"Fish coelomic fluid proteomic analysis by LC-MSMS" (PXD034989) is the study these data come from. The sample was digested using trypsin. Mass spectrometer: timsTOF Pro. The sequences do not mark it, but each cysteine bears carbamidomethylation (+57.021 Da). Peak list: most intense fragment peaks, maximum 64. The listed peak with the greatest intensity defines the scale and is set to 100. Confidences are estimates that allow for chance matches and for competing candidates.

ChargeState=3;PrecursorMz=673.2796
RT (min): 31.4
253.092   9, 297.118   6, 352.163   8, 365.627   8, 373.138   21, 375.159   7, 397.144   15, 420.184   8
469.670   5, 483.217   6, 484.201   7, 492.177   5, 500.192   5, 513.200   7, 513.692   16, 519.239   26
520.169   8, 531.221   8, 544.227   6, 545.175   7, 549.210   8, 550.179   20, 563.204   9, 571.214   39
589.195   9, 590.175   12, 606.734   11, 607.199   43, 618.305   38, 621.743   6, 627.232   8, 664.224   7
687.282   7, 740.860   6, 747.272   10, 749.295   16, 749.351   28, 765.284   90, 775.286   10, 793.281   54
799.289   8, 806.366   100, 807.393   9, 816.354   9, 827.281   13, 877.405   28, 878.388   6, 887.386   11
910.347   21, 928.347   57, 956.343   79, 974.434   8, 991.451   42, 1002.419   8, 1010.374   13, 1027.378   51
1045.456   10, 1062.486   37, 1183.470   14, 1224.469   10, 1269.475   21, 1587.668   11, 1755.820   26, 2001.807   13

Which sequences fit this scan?
DHCHGWYANAGMVNEEK
Match confidence: 0.99
Next best: none close

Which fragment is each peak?
ion	m/z
y7	806.366
a6	765.284
b7	956.343
a7	928.347
b6	793.281
b8	1027.378
b5	607.199
y9	991.451
b9++	571.214
y5	618.305
y10	1062.486
y8	877.405
y6	749.351
y4	519.239
b11	1269.475
b4	550.179
b6++	397.144
b10++	606.734
y10-NH3	1045.456
b5-H2O	589.195
b2	253.092
y9-NH3	974.434
internal YANA	420.184
internal HGWY	544.227
b7-H2O++	469.670
internal HCHG	492.177

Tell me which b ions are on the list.
b2, b4, b5, b6, b7, b8, b9, b10 and b11.